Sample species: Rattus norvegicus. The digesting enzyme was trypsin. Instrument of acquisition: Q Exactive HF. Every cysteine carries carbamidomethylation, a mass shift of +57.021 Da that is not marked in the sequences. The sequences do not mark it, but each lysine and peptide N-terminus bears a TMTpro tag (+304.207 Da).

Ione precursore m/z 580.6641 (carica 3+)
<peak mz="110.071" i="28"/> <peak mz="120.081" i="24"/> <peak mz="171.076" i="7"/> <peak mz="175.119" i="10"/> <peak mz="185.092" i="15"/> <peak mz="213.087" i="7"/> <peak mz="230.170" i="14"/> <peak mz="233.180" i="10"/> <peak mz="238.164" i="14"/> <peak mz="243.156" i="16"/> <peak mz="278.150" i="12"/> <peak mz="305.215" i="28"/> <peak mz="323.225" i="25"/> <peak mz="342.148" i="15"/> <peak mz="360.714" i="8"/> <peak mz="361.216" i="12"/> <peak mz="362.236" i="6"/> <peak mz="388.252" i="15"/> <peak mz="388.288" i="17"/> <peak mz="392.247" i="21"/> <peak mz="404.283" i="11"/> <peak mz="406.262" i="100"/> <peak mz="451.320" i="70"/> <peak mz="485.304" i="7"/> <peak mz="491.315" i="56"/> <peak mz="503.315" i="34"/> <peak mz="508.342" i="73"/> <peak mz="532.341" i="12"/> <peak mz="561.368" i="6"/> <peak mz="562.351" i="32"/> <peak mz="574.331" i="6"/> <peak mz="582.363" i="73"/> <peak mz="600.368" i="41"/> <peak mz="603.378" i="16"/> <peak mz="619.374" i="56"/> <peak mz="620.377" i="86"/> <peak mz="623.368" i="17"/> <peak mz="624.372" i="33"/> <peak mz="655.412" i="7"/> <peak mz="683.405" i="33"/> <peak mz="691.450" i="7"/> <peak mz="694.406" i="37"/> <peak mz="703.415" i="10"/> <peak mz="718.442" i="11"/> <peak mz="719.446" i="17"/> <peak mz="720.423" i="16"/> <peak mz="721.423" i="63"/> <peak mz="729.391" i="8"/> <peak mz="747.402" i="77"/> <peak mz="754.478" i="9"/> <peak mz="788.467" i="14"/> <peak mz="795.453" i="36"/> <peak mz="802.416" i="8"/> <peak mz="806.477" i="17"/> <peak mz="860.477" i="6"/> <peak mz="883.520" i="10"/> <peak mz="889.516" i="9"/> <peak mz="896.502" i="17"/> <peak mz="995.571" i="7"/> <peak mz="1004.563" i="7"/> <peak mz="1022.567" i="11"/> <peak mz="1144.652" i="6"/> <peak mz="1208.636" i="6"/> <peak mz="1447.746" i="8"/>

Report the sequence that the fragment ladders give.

Precursor m/z 580.6641 at 3+ works out to 1738.970 Da neutral mass.

Take water plus a proton (19.018) as the start and read the y series from the C-terminus:
y1 451.320: +432.302 = K(+304.21)
y2 508.342: +57.022 = G
y3 623.368: +115.026 = D
y4 720.423: +97.055 = P
The whole peptide (MH+) lies 1019.55 above the last y ion, matching residues not identified by this step

b series read N-terminus first; origin at a proton (1.007):
b1 392.247: +391.240 = S with the terminal +304.21
b2 491.315: +99.068 = V
b3 619.374: +128.059 = Q
b4 718.442: +99.068 = V

b 718.442 plus y 720.423 differs from the neutral mass plus two protons by 302.12 = residues not identified by this step

Partial sequence: SVQV(302.12 Da)PDGK.

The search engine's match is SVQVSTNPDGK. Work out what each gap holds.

Gap 302.12 -> STN (302.123)
The whole peptide comes to 1738.971 Da, against 1738.970 measured.

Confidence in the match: very strong
Assignments:
* 508.34 = y2
* 451.32 = y1
* 619.37 = b3
* 491.32 = b2
* 305.22 = cleaved tag
* 392.25 = b1
* 623.37 = y3
* 720.42 = y4
* 718.44 = b4
* 360.71 = y4++